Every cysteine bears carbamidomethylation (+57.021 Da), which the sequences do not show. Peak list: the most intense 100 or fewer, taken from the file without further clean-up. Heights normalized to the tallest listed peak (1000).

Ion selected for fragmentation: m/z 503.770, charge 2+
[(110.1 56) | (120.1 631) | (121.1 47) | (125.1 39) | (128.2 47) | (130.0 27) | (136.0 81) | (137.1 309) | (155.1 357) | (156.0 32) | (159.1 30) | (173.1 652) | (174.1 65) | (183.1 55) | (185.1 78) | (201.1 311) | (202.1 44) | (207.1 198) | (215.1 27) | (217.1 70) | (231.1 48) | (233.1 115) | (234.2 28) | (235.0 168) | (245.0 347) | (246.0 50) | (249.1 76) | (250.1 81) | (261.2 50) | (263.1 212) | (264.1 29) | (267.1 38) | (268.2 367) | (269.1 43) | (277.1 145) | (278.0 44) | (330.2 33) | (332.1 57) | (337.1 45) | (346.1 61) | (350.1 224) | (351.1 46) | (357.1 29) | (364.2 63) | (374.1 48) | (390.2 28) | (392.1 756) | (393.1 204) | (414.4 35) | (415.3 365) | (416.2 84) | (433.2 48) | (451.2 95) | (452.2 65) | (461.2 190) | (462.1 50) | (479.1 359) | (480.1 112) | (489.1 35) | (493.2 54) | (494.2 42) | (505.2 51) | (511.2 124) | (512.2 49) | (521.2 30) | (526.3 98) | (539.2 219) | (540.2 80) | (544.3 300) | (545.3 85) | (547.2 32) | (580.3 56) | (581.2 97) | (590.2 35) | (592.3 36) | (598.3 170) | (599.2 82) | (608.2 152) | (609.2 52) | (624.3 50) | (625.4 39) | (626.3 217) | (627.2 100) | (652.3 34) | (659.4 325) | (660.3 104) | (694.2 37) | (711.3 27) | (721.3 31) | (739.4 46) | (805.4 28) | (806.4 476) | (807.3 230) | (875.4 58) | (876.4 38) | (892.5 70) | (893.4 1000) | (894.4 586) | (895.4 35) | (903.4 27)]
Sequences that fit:
1. ISFDEFIK(+8.01) (confidence 0.99)
Matched intensity: 49%
Backbone bonds with an ion: 7 of 7
Protein: Plastin-2 (LCP1, P13796)
Precursor neutral mass: 1005.525 Da
Order taken from the database: none
Peak assignments: 155.1 y1, 268.2 y2, 415.3 y3, 544.3 y4, 659.4 y5, 806.4 y6, 893.4 y7, 201.1 b2, 592.3 b5, 739.4 b6, 137.1 y1-H2O, 250.1 y2-H2O, 526.3 y4-H2O, 875.4 y7-H2O, 183.1 b2-H2O, 721.3 b6-H2O, 173.1 a2, 711.3 a6, 120.1 imm(F), 416.2 y3 iso1, 545.3 y4 iso1, 660.3 y5 iso1, 807.3 y6 iso1, 894.4 y7 iso1

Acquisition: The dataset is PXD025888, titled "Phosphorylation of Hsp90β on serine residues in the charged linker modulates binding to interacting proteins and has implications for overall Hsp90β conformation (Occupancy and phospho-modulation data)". The sample comes from Homo sapiens. Spectra from Orbitrap Fusion. Low-resolution MS/MS; allow 0.5 m/z on fragment masses.